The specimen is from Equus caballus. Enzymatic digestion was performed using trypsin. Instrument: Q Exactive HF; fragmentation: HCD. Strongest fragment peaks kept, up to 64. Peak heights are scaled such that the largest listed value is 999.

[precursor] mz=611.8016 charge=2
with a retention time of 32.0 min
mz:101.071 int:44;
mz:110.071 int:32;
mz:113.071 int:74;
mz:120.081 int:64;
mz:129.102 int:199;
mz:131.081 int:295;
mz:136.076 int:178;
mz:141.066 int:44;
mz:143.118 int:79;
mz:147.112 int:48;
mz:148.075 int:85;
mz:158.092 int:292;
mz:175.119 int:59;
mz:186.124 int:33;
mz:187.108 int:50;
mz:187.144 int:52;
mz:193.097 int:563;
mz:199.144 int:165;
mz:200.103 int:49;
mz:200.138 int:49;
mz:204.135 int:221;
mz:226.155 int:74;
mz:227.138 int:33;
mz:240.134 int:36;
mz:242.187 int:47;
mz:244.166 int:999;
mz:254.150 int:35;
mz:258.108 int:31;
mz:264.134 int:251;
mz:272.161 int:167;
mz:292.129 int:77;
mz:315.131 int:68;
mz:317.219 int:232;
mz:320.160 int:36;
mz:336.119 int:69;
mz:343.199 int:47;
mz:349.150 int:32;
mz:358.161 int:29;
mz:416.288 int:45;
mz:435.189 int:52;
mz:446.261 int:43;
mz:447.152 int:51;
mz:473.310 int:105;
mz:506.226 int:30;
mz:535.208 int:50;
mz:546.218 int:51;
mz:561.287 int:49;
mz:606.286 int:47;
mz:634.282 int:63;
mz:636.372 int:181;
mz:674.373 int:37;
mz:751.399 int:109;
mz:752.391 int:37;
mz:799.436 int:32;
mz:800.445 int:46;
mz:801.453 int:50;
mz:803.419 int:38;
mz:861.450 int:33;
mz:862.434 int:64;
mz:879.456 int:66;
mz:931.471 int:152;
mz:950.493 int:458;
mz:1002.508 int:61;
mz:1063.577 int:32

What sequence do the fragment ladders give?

Precursor record: m/z 611.8016 | charge 2+ | neutral mass 1221.589 Da.

y series read C-terminus first; origin at water plus a proton (19.018):
y1 147.112: +128.094 = K
y2 204.135: +57.023 = G
y3 317.219: +113.084 = L/I
y4 446.261: +129.042 = E
y5 561.287: +115.026 = D
y6 674.373: +113.086 = L/I
y7 803.419: +129.046 = E
y ion 931.471: +128.052 = a mass that would fit Q, or A + G
y ion 1002.508: +71.037 = A
MH+ - last y ion: 220.09 = Y with the terminal +57.02

b series, reading in from the N-terminus, initial value a proton (1.007):
b2 292.129: +291.122 = a mass that would fit Q + Y
b3 349.150: +57.021 = G

Joining the ladders at b 349.150 and y 803.419: 71.03 = A

Peptide: [Carbamidomethyl]-YAGAEIDELGK | calculated mass: 1221.588 Da. The mass differences alone cannot distinguish L from I.

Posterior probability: 85%
Peak identities: 193.097 [a1] | 264.134 [a2] | 317.219 [y3] | 204.135 [y2] | 129.102 [y1-H2O] | 136.076 [imm Y] | 931.471 [y9] | 292.129 [b2] | 1002.508 [y10] | 187.108 [y2-NH3] | 200.103 [int AGA] | 561.287 [y5] | 147.112 [y1] | 446.261 [y4] | 803.419 [y7] | 674.373 [y6] | 186.124 [y2-H2O] | 349.150 [b3] | 258.108 [int GAE] | 358.161 [int EID]